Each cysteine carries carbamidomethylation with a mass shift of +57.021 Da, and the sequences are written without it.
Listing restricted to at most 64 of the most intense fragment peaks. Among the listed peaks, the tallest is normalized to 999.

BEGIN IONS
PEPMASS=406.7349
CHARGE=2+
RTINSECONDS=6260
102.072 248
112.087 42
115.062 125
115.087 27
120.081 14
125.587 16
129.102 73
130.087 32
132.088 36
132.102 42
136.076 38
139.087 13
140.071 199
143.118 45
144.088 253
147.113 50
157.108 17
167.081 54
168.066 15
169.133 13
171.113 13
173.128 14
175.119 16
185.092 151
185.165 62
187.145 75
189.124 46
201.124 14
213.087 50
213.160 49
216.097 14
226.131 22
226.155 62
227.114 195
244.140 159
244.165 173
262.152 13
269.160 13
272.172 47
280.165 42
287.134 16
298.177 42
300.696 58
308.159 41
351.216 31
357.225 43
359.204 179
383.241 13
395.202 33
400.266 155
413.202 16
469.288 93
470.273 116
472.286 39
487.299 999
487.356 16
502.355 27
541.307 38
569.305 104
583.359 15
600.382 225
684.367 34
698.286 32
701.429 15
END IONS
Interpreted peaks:
ion	m/z
Imm-R-NH3	112.087
y1-H2O	129.102
y1-NH3	130.087
y1	147.113
int(IS-CO)	173.128
a2	185.092
int(IS)	201.124
b2	213.087
int(SR-H2O)	226.131
y2-H2O	226.155
int(SR)	244.140
y2	244.165
a3	298.177
y5(2+)	300.696
b3-H2O	308.159
y6(2+)	351.216
int(ISR)	357.225
y3-NH3	383.241
y3	400.266
b4	413.202
y4-H2O	469.288
y4-NH3	470.273
y4	487.299
a5	541.307
b5	569.305
y5-NH3	583.359
y5	600.382
y6	701.429
First choice: (pyro)-QTISRPK, 99%
Mods: cyclisation to pyroglutamate on the N-terminus
Chemical formula: C35H61N11O11
Error: +0.1 ppm
Explained intensity: 57%
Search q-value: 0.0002

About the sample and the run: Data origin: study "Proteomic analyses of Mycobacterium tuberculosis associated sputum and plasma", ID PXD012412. The study covers Mycobacterium tuberculosis and Homo sapiens. Peptides were produced with trypsin as the protease. MS/MS on Q Exactive, fragmentation by HCD.